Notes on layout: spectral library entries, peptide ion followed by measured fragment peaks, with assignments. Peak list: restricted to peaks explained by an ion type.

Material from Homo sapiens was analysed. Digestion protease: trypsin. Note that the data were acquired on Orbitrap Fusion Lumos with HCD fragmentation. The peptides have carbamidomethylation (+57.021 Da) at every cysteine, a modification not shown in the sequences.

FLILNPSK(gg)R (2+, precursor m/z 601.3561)
120.080;35.4% [imm. F]
175.120;26.0% [y(1)]
233.164;75.5% [a(2)]
261.159;96.6% [b(2)]
374.244;22.1% [b(3)]
715.384;90.3% [y(5)]
828.470;100.0% [y(6)]
941.547;56.4% [y(7)]
ID confidence: 0.99